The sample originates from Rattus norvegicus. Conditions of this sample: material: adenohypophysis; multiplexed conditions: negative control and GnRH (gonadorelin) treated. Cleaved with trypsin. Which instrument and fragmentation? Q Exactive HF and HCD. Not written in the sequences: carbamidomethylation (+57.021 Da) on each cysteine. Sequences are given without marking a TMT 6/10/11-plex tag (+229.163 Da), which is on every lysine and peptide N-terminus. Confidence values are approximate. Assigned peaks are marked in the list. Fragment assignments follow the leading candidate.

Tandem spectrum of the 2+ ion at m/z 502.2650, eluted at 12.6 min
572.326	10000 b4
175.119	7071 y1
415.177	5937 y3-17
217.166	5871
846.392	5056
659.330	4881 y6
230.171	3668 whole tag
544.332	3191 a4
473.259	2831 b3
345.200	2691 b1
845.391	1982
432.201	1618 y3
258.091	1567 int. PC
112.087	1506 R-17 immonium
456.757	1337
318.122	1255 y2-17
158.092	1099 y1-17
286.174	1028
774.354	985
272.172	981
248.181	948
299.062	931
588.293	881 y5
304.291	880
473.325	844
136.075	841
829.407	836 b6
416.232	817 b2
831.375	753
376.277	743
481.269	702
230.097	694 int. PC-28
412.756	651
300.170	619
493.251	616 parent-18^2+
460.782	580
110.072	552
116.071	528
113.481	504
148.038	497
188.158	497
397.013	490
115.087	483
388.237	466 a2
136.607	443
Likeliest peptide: DAGVPCR 90%
Chemical formula: C38[13C]4H71N12[15N]O13S | Precursor mass error: +3.5 ppm | Bonds covered: 5 of 6 | Protein match: Polynucleotide kinase 3'-phosphatase (Pnkp, A0A0G2JUH4) | Observed mass: 1002.515 Da | Order not fixed by the main ion series: P5-C6